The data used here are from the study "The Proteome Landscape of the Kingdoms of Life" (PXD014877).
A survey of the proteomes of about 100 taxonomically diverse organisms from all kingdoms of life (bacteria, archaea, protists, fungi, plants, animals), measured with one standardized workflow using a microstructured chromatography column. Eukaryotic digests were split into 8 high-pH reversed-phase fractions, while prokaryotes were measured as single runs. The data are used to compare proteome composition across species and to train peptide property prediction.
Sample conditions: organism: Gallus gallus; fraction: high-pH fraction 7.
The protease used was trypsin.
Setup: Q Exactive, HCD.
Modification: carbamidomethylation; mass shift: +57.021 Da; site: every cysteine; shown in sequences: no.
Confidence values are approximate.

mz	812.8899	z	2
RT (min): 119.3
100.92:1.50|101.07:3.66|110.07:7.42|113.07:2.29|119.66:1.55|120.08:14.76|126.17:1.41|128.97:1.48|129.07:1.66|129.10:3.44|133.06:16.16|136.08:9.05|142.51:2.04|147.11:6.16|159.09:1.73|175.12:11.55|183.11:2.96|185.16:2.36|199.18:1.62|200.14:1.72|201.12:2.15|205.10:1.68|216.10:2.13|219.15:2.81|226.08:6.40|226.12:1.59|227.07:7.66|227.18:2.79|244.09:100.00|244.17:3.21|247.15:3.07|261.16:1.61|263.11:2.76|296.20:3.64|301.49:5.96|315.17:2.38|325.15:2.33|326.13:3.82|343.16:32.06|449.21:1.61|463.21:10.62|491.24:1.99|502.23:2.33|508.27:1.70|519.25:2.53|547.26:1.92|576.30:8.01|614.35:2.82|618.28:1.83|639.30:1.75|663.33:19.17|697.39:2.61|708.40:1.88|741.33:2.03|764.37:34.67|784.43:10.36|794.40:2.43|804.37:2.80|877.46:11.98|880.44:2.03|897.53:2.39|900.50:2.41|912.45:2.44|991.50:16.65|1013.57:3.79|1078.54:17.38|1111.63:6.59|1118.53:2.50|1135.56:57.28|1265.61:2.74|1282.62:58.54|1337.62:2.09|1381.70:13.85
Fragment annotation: 244.09 b2, 1282.62 y11, 1135.56 y10, 764.37 y6, 343.16 b3, 663.33 y5, 1078.54 y9, 991.50 y8, 120.08 imm F, 1381.70 y12, 877.46 y7, 175.12 y1, 463.21 y3, 576.30 y4, 227.07 b2-NH3, 226.08 b2-H2O, 326.13 b3-NH3, 101.07 imm Q, 247.15 VF internal, 183.11 SL-H2O internal, 219.15 VF-CO internal, 804.37 p-NH3^2+, 519.25 a5, 1118.53 y10-NH3, 315.17 a3, 325.15 b3-H2O, 201.12 SL internal, 216.10 a2, 547.26 b5, 205.10 FG internal
ID: DQVFGSNLTSLCQR
Certainty: 99%
Chemical formula: C67H109N21O24S; Calculated mass: 1623.7675 Da; Precursor mass error: -1.4 ppm; Explained intensity: 76%; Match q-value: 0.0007; Source protein: Rho GTPase-activating protein 12 (ARHGAP12, A0A8V0XT34); Position in protein: 703-716